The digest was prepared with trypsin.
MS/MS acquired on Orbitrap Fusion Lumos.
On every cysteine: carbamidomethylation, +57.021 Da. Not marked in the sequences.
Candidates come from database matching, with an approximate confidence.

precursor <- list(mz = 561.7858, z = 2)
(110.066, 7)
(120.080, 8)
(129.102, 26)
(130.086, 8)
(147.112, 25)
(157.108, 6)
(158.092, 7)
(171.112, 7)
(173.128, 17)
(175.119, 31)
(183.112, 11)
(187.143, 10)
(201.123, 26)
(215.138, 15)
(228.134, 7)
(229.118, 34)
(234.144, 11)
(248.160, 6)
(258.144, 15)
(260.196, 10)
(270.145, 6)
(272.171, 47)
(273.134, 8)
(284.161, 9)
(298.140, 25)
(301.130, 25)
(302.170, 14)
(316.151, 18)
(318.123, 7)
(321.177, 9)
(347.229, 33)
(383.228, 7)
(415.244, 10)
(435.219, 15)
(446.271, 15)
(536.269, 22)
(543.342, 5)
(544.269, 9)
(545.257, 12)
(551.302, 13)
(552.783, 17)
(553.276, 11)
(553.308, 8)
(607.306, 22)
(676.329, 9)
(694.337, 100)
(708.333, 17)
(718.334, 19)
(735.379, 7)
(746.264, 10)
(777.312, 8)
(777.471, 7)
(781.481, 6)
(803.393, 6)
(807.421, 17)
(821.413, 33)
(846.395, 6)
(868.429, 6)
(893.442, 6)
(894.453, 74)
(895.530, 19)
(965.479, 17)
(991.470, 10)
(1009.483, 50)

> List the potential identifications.
IDSISATNSSK
Probability: 99%

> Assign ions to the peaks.
y1-H2O at 129.10, y1-NH3 at 130.09, y1 at 147.11, a2 at 201.12, b2 at 229.12, y2 at 234.14, b3-H2O at 298.14, b3 at 316.15, y3 at 321.18, y4 at 435.22, y5 at 536.27, precursor-H2O^2 at 552.78, precursor-NH3^2 at 553.28, y6 at 607.31, y7-H2O at 676.33, y7 at 694.34, y8 at 807.42, y9 at 894.45, y10-H2O at 991.47, y10 at 1009.48

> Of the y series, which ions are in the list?
y1, y2, y3, y4, y5, y6, y7, y8, y9 and y10.